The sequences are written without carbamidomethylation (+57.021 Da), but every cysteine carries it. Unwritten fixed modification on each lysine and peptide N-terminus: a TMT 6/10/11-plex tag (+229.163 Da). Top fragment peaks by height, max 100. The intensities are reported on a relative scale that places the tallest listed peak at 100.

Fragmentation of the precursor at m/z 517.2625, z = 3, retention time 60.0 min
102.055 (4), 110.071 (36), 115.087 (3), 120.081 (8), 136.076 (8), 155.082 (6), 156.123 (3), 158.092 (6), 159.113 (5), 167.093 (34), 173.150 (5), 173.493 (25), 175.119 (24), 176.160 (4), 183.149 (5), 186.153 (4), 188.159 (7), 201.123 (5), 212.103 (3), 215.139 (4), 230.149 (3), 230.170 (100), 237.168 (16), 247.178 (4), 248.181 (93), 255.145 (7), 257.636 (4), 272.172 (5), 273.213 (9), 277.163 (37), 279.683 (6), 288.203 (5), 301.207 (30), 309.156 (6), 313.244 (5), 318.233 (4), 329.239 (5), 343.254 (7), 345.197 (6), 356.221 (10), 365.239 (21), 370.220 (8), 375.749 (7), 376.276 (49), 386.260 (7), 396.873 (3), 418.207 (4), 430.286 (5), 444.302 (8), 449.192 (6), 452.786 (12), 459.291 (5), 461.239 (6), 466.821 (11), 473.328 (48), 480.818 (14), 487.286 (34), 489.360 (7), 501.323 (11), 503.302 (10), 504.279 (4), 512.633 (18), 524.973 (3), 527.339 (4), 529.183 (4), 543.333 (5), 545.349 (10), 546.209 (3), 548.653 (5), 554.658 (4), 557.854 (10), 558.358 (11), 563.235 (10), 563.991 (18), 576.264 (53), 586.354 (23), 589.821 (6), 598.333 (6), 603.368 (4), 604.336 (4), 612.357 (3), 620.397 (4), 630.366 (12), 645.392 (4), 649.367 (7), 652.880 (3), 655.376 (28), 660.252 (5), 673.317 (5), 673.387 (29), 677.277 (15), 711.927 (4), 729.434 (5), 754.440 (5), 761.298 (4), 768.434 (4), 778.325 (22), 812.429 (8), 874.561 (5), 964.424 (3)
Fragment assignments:
- 175.119: y1 +R
- 449.192: y3 +CN
- 563.235: y4 +N
- 677.277: y5 +N
- 778.325: y6 +T
- 964.424: y8 +SV
- 301.207: b1 +A
- 487.286: b2 +W
- 586.354: b3 +V
- 673.387: b4 +S
- 158.092: y1-17
- 546.209: y4-17
- 660.252: y5-17
- 761.298: y6-17
- 655.376: b4-18
- 754.440: b5-18
- 273.213: a1
- 459.291: a2
- 558.358: a3
- 645.392: a4
- 230.170: cleaved tag
Sequence: AWVSVTNNCNR 0.99
Calculated mass: 1548.7670 Da; Error: -0.9 ppm; Share of listed intensity explained: 31%; Backbone bonds with an ion: 9 of 10; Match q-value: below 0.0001; Order not shown by the fragments: C9-N10

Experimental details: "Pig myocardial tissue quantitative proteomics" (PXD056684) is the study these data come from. Sample: Sus scrofa domesticus. Experimental condition: strain: Large White; material: myocardial tissue. Proteins were proteolysed with trypsin. Mass spectrometer Orbitrap Fusion, fragmentation HCD.